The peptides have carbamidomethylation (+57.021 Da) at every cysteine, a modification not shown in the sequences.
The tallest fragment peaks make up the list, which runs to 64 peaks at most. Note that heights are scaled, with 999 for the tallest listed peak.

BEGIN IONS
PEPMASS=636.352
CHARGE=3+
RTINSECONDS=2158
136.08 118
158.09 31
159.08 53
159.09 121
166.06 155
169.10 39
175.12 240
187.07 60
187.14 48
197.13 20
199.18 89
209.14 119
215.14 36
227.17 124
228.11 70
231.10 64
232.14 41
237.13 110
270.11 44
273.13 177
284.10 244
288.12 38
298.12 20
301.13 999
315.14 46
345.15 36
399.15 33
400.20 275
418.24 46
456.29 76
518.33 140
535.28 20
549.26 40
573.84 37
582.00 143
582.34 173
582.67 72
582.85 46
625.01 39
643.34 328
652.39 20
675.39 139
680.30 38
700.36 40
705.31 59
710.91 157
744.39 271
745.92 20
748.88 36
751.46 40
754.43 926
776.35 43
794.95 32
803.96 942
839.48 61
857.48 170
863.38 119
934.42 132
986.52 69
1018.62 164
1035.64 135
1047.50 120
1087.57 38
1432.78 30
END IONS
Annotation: imm. Y at 136.08 | y1-NH3+ at 158.09 | internal SA at 159.08 | imm. W at 159.09 | internal PA at 169.10 | y1+ at 175.12 | internal HV-CO at 209.14 | internal HV at 237.13 | a2+ at 273.13 | b2+ at 301.13 | internal WQ at 315.14 | internal SAW at 345.15 | b3+ at 400.20 | y4+ at 456.29 | y10++ at 518.33 | y11-NH3++ at 573.84 | y16+++ at 582.00 | y6-NH3+ at 652.39 | y12++ at 675.39 | y13++ at 710.91 | y14-NH3++ at 745.92 | y7-NH3+ at 751.46 | y14++ at 754.43 | y15-H2O++ at 794.95 | y15++ at 803.96 | y10-NH3+ at 1018.62 | y10+ at 1035.64
Hits:
1) YHVSAWQPAVVGRPAIR - 0.90
Mods: none
Theoretical neutral mass: 1906.0326 Da
Matched intensity: 63%
Protein: Limonene-1,2-epoxide hydrolase (FRAAL3429, Q0RK85)
Protein's organism: Frankia alni
Residues whose order the peaks leave open: W6-Q7, P8-R13, P14-I16

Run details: The sample comes from Frankia alni ACN14a. Sample conditions: strain: ACN14a. Protein cleavage by trypsin. The instrument was Q Exactive.